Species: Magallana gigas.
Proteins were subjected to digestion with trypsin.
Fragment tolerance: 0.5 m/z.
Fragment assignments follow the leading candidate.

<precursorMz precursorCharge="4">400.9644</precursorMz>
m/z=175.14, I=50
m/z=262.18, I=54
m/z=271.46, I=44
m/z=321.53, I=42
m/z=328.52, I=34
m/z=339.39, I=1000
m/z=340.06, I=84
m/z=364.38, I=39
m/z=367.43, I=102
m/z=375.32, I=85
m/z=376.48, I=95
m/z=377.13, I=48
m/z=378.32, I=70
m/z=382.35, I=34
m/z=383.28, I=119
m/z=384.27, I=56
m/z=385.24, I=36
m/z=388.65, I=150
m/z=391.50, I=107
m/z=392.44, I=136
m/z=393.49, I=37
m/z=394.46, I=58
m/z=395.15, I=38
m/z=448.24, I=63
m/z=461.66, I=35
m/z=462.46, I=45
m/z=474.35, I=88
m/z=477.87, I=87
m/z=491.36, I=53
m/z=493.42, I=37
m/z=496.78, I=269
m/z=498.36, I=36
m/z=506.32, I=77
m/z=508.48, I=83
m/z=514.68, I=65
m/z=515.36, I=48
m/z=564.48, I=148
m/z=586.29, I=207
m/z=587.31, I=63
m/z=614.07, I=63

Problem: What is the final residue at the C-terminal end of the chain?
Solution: Arginine, i.e. R.

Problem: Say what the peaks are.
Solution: 339.39: y9^3+ | 496.78: y13^3+ | 586.29: b5 | 564.48: b10^2+ | 391.50: y7^2+ | 474.35: y4 | 477.87: y12^3+ | 375.32: y3 | 508.48: y9^2+ | 587.31: b5 13C | 614.07: b11^2+ | 262.18: y2 | 175.14: y1

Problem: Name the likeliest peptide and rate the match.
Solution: LGNWDPHHAVVLSR (confident)

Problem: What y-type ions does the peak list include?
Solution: y1, y2, y3, y4, y7, y9, y12 and y13.

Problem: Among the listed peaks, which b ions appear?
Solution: b5, b10 and b11.

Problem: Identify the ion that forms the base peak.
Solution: The peak at m/z 339.39 is y9^3+: the last 9 residues (PHHAVVLSR), charge 3+.